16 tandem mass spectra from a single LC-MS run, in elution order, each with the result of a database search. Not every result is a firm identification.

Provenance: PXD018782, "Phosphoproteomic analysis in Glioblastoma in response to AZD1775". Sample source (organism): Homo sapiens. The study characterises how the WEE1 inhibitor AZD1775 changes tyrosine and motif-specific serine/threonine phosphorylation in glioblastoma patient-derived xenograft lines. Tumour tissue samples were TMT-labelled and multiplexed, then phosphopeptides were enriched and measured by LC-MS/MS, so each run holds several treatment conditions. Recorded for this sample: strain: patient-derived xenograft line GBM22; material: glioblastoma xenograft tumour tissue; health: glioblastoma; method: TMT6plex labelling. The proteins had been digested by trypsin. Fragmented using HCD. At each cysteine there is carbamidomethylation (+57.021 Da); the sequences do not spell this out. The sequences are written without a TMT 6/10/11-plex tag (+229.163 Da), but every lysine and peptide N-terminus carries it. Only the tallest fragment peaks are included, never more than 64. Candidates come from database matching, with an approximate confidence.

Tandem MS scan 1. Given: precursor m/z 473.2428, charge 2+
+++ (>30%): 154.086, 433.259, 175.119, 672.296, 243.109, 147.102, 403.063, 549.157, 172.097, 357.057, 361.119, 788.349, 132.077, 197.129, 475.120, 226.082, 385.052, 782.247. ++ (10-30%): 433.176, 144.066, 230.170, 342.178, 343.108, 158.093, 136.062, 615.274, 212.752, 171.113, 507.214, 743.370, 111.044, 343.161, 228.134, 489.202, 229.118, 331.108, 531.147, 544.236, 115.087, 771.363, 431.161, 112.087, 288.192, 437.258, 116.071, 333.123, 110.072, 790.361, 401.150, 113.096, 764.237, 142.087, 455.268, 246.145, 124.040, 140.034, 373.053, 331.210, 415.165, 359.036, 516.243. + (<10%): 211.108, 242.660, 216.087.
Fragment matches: none
ID: unassigned

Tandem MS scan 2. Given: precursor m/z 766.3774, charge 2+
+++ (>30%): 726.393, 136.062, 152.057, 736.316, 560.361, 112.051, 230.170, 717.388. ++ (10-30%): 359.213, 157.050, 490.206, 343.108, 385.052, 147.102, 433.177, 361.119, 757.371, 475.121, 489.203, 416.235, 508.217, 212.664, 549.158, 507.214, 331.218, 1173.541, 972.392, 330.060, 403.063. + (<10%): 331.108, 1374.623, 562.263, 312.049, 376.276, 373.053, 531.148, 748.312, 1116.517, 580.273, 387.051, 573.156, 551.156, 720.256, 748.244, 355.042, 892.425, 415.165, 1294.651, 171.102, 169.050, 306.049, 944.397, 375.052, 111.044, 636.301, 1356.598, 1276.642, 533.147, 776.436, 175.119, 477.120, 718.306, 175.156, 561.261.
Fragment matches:
230.17  intact tag
331.22  a1
359.21  b1
376.28  y1
416.24  b2
560.36  y3
717.39  p-H3PO4^2
757.37  p-H2O^2
776.44  y5
944.40  a6
972.39  b6
1116.52  y7
1173.54  y8
ID: EGPY[Phospho]SEPSK (prob. 0.99)
Modified residues: phosphorylation on Y4 | Molecular formula: C59[13C]8H105N12[15N]2O24P | Precursor error: +1.9 ppm | Matched intensity: 23% | Cleavages seen: 5 of 8

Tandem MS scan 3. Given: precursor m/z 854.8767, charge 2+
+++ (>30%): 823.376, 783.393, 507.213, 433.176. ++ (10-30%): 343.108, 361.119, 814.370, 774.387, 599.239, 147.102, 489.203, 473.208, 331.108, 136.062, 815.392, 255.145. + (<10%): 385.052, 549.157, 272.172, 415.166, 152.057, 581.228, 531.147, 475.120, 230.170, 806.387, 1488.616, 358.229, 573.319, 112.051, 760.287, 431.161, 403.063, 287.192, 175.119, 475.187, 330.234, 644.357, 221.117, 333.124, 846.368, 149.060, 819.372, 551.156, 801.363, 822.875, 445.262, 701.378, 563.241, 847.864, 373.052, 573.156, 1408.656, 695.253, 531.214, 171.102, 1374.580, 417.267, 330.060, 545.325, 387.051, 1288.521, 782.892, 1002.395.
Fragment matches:
175.12  y1
230.17  intact tag
255.15  y2-NH3
272.17  y2
287.19  b1
330.23  a2
358.23  b2
417.27  a3
445.26  b3
545.33  a4
573.32  b4
644.36  b5
701.38  b6
760.29  y6
822.88  p-CH4SO^2
846.37  p-NH3^2
1288.52  b11-H2O
ID: GASQAGM[Oxidation]TGY[Phospho]GMPR (prob. 0.90)
Modified residues: oxidation on M7 and phosphorylation on Y10 | Molecular formula: C64[13C]4H111N19[15N]O25PS2 | Precursor error: +4.4 ppm | Matched intensity: 13% | Cleavages seen: 9 of 13

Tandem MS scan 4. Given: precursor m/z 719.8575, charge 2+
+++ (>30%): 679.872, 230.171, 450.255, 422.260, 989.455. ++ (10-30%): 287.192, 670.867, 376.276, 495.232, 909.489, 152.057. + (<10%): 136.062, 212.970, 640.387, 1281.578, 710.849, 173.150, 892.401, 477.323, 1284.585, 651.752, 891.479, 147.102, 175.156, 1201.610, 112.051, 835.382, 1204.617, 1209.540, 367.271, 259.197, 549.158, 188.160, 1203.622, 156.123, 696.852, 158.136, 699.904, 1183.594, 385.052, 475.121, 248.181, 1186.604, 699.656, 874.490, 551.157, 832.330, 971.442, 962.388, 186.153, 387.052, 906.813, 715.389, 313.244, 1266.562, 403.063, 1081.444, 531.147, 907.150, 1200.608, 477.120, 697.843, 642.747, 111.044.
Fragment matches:
230.17  intact tag
259.20  a1
287.19  b1
376.28  y1
422.26  a2
450.26  b2
477.32  y2
495.23  y6^2
670.87  p-H3PO4^2
710.85  p-H2O^2
835.38  y4
892.40  y5
962.39  b6
971.44  y6-H2O
989.46  y6
ID: GYPGDY[Phospho]TK (prob. 0.99)
Modified residues: phosphorylation on Y6 | Molecular formula: C57[13C]8H98N11[15N]2O21P | Precursor error: +4.0 ppm | Matched intensity: 47% | Cleavages seen: 6 of 7

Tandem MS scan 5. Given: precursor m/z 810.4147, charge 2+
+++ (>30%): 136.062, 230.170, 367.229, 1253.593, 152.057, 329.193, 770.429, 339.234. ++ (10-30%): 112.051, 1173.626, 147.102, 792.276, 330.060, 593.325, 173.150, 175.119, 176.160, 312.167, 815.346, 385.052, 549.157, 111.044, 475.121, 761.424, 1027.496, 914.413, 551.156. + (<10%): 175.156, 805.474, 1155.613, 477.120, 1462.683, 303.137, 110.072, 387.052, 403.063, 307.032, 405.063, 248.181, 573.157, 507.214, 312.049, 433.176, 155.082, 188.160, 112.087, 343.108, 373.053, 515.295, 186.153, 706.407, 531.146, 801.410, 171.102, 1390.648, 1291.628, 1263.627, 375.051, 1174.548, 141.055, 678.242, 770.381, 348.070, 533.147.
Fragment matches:
110.07  imm H
112.09  imm R-NH3
175.12  y1
230.17  intact tag
312.17  y3-NH3
329.19  y3
339.23  a1
367.23  b1
515.30  y5
593.33  b3
706.41  b4
761.42  p-H3PO4^2
801.41  p-H2O^2
805.47  b5
815.35  y7
914.41  y8
1027.50  y9
1174.55  b8-H2O
1253.59  y11
1263.63  a9
1291.63  b9
ID: HPEIVGY[Phospho]SVPGR (prob. 0.99)
Modified residues: phosphorylation on Y7 | Molecular formula: C67[13C]4H112N18[15N]O22P | Precursor error: +4.8 ppm | Matched intensity: 45% | Cleavages seen: 7 of 11

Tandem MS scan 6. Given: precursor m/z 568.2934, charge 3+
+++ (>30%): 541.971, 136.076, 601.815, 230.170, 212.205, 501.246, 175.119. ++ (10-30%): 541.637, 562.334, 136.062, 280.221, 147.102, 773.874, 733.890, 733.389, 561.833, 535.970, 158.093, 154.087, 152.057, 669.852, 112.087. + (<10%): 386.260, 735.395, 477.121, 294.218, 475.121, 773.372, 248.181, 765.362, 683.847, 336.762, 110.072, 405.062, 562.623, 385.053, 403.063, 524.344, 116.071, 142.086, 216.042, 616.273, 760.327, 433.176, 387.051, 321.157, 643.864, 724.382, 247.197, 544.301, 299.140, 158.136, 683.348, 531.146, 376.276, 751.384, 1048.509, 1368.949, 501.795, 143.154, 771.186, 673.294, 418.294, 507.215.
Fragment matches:
112.09  imm R-NH3
136.08  imm Y
158.09  y1-NH3
175.12  y1
216.04  imm Y(ph)
230.17  intact tag
294.22  b1^2
321.16  y2-NH3
501.25  y3
544.30  b5^2
601.82  b6^2
616.27  y4
673.29  y5
683.35  b7^2
683.85  b7^2 iso1
760.33  y6
ID: KIY[Phospho]SGDYYR (prob. 0.99)
Modified residues: phosphorylation on Y3 | Molecular formula: C70[13C]8H118N15[15N]2O23P | Precursor error: +3.0 ppm | Matched intensity: 33% | Cleavages seen: 7 of 8

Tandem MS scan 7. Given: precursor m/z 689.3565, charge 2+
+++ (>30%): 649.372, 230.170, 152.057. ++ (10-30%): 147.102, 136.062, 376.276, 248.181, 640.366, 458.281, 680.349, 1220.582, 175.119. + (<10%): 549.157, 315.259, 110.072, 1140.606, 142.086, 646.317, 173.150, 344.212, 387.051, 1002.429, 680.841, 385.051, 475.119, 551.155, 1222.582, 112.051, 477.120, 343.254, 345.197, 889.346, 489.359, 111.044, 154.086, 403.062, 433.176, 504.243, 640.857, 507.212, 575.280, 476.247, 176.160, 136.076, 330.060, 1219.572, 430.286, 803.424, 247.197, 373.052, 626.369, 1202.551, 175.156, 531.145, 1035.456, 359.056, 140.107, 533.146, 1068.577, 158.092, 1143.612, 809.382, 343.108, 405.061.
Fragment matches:
136.08  imm Y
230.17  intact tag
344.21  b1
376.28  y1
476.25  a2
489.36  y2
504.24  b2
575.28  b3
640.37  p-H3PO4^2
646.32  b4
680.35  p-H2O^2
680.84  p-NH3^2
803.42  y4
889.35  b5
1002.43  b6
ID: NCAAY[Phospho]LK (prob. 0.80)

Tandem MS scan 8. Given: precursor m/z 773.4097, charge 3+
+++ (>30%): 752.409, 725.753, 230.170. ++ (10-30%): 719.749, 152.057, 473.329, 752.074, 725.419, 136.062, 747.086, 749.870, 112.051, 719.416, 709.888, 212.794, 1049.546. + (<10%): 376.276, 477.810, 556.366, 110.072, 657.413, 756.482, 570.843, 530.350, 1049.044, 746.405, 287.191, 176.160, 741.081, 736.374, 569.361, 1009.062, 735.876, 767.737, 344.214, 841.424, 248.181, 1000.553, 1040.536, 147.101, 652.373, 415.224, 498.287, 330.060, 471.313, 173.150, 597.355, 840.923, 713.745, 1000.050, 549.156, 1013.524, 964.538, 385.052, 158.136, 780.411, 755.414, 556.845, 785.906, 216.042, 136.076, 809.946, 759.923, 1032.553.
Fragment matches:
136.08  imm Y
216.04  imm Y(ph)
230.17  intact tag
287.19  b1
376.28  y1
473.33  y2
477.81  b5^2
498.29  b3
556.37  y3-CH4SO
569.36  a4
570.84  b7^2
597.36  b4
657.41  y4-CH4SO
749.87  b9^2
752.07  p-CH4SO^3
756.48  y5-CH4SO
767.74  p-NH3^3
840.92  b11-H2O^2
841.42  b11-H2O^2 iso1
ID: GPNVKGEY[Phospho]DVTM[Oxidation]PK (prob. 0.60); GPNVKGEYDVT[Phospho]M[Oxidation]PK (prob. 0.30)
Positional isomers that this scan does not fully resolve.

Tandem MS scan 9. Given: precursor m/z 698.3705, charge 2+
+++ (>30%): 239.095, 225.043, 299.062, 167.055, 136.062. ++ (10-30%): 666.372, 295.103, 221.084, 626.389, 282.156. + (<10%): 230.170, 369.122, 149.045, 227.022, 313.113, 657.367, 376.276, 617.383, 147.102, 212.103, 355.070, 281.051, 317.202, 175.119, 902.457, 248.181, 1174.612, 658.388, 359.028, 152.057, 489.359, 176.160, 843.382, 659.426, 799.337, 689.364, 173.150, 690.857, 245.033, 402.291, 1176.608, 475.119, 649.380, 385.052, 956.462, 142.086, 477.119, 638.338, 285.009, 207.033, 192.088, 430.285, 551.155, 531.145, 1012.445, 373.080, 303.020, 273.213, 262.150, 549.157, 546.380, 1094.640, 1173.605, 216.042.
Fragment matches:
216.04  imm Y(ph)
230.17  intact tag
317.20  b1
376.28  y1
402.29  a2
430.29  b2
489.36  y2
649.38  p-H3PO4^2
659.43  y4-CH4SO
666.37  p-CH4SO^2
689.36  p-H2O^2
843.38  b5-CH4SO
902.46  y5-CH4SO
ID: SLY[Phospho]SM[Oxidation]IK (prob. 0.45); SLYS[Phospho]M[Oxidation]IK (prob. 0.10); SGGARDERYR (prob. 0.05)

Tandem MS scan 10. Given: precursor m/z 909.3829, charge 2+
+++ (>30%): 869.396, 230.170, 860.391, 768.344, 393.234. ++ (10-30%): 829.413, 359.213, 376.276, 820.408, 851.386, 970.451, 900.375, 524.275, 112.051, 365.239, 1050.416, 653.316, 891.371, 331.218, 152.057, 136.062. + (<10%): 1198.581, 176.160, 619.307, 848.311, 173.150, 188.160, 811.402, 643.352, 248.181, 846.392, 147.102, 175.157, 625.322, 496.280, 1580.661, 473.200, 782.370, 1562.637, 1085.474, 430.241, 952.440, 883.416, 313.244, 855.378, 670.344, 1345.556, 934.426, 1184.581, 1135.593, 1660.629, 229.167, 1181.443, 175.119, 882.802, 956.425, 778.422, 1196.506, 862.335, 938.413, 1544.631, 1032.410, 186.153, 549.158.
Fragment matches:
230.17  intact tag
365.24  a1
376.28  y1
393.23  b1
496.28  a2
524.28  b2
619.31  y2
625.32  a3
653.32  b3
768.34  b4
855.38  b5
860.39  p-H3PO4^2
862.34  y3
900.38  p-H2O^2
938.41  b6-H2O
956.43  b6
1032.41  y5-H2O
1050.42  y5
1181.44  b7-H2O
ID: YMEDSTY[Phospho]Y[Phospho]K (prob. 0.70); YMEDS[Phospho]TYY[Phospho]K (prob. 0.20); YMEDST[Phospho]YY[Phospho]K (prob. 0.10)
Positional isomers that this scan does not fully resolve.

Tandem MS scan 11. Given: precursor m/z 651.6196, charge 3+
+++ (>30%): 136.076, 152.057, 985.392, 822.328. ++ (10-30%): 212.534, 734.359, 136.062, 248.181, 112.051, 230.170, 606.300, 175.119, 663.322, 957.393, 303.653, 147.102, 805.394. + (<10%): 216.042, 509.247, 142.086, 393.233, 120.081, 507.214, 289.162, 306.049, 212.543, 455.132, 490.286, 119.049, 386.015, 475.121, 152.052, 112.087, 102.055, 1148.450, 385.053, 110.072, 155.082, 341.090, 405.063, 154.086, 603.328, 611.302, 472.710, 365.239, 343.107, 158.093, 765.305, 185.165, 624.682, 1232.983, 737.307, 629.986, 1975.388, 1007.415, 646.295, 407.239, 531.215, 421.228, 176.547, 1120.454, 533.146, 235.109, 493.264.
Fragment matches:
102.06  imm E
112.09  imm R-NH3
136.08  imm Y
155.08  internal-GP
158.09  y1-NH3
175.12  y1
216.04  imm Y(ph)
230.17  intact tag
235.11  internal-YA
289.16  y3
303.65  y6^2
365.24  a1
393.23  b1
509.25  y5
606.30  y6
646.30  y7-NH3
663.32  y7
734.36  y8
737.31  a3
765.31  b3
805.39  y9
822.33  b4
957.39  a5
985.39  b5
1120.45  a6
1148.45  b6
ID: YY[Phospho]EGYYAAGPGYGGR (prob. 0.98)
Modified residues: phosphorylation on Y2 | Molecular formula: C85[13C]4H119N19[15N]O28P | Precursor error: +1.3 ppm | Matched intensity: 56% | Cleavages seen: 11 of 14

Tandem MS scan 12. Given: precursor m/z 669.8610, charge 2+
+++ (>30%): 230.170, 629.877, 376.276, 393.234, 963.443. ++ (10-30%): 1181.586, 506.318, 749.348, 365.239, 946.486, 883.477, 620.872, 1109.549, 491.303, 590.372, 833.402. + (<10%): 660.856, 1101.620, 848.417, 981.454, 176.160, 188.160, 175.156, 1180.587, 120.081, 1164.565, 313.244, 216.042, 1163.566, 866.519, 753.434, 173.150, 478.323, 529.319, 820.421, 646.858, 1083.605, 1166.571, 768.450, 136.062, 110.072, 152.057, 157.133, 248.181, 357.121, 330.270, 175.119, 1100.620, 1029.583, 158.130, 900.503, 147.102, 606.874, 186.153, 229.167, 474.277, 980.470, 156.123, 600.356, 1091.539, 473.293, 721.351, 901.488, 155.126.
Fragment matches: none
ID: unassigned

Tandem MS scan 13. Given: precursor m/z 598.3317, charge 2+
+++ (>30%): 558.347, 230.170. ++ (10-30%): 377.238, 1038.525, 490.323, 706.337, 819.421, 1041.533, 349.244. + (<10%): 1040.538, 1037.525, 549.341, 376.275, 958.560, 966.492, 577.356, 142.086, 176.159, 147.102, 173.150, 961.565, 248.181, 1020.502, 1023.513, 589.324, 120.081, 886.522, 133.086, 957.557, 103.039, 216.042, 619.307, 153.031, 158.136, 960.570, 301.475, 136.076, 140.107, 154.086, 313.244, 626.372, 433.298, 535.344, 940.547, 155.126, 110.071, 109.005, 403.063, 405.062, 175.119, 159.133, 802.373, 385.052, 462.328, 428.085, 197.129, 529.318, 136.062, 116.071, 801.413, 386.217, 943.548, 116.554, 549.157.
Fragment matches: none
ID: unidentified

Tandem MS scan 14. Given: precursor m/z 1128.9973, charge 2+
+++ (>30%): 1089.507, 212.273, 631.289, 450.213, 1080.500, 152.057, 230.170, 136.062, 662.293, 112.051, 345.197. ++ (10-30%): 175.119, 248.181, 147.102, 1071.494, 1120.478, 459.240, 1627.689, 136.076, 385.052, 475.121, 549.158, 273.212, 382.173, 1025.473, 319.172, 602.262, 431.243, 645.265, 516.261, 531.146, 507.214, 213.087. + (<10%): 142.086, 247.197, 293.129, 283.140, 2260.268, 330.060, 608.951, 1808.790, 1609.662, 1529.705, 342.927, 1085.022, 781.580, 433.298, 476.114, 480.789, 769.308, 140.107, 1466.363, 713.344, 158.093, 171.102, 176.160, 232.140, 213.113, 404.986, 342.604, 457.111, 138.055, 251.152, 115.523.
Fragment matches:
136.08  imm Y
158.09  y1-NH3
175.12  y1
230.17  intact tag
232.14  y2
319.17  y3
345.20  b1
431.24  a2
450.21  y4
459.24  b2
516.26  b3
631.29  b4
645.27  y6-NH3
662.29  y6
1025.47  y9
1120.48  p-NH3^2
1609.66  y14-NH3
ID: DNGDGTY[Phospho]TVSYLPDMSGR (prob. 0.75); DNGDGT[Phospho]YTVSYLPDMSGR (prob. 0.10)
Positional isomers that this scan does not fully resolve.

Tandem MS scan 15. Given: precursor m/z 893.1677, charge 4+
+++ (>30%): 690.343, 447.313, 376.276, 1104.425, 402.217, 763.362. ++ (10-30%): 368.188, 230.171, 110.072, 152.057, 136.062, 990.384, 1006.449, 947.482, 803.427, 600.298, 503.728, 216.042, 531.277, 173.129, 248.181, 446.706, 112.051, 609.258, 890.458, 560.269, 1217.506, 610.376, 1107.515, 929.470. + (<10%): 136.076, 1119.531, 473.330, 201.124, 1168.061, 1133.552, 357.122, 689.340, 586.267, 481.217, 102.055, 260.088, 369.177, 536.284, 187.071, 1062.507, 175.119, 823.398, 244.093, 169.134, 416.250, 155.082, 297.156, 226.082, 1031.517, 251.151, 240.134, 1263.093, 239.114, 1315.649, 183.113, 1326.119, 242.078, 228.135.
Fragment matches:
102.06  imm E
110.07  imm H
136.08  imm Y
155.08  internal-GP
173.13  internal-LS-CO
183.11  internal-LS-H2O
187.07  internal-AD
201.12  internal-LS
216.04  imm Y(ph)
226.08  internal-EN-H2O
228.14  internal-NL
230.17  intact tag
239.11  internal-HT
242.08  internal-DGS-H2O
244.09  internal-EN
251.15  internal-LH
260.09  internal-DGS
357.12  internal-LY[Phospho]
369.18  internal-GPVD
376.28  y1
402.22  y4^2
416.25  b1
447.31  y2
531.28  b2
600.30  b3-H3PO4
690.34  y3
763.36  b4-H3PO4
803.43  y4
890.46  y5
929.47  y6-H2O
947.48  y6
990.38  b5
1006.45  b6-H3PO4
1031.52  y17-H2O^2
1062.51  y7
1104.43  b6
1107.52  b18-H3PO4^2
1119.53  b7-H3PO4
1133.55  y19^2
1168.06  y20-H2O^2
1217.51  b7
1263.09  b21-H3PO4^2
1315.65  y10
ID: WDS[Phospho]YENLSADGEVLHTQGPVDGSLY[Phospho]AK (prob. 0.99)
Modified residues: phosphorylation on S3 and phosphorylation on Y25 | Molecular formula: C146[13C]8H233N35[15N]2O56P2 | Precursor error: +5.9 ppm | Matched intensity: 76% | Cleavages seen: 14 of 26

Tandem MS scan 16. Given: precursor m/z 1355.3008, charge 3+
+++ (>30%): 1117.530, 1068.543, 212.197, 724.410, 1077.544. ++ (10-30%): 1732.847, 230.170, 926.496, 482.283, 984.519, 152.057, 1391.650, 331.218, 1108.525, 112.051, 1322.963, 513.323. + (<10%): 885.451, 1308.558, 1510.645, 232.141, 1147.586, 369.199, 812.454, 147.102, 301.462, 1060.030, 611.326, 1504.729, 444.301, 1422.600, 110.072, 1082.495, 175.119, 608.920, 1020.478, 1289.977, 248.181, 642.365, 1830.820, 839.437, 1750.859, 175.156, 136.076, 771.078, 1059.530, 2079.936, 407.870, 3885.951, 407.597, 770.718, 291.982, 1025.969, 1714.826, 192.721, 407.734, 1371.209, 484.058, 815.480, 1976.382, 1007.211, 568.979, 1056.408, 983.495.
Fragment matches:
110.07  imm H
136.08  imm Y
175.12  y1
230.17  intact tag
232.14  y2
331.22  b1
369.20  y3
444.30  b2
482.28  y4
513.32  b3-H3PO4
611.33  y5
642.37  b4-H3PO4
724.41  y6
812.45  internal-PPMKE
839.44  y7
885.45  b6-H3PO4
926.50  internal-PPMKEN
984.52  b7-H3PO4
1020.48  y14^2
1082.50  b7
1108.53  y16-H2O^2
1117.53  y16^2
1147.59  b8-H3PO4
1308.56  y10
1391.65  b10-H3PO4
1422.60  y11
1504.73  b11-H3PO4
1732.85  b13-H3PO4
1830.82  b13
ID: TLS[Phospho]EENVYEDILDPPMKENPY[Phospho]EDIELHGR (prob. 0.99)
Modified residues: phosphorylation on S3 and phosphorylation on Y21 | Molecular formula: C166[13C]8H271N39[15N]2O64P2S | Precursor error: +4.7 ppm | Matched intensity: 55% | Cleavages seen: 14 of 28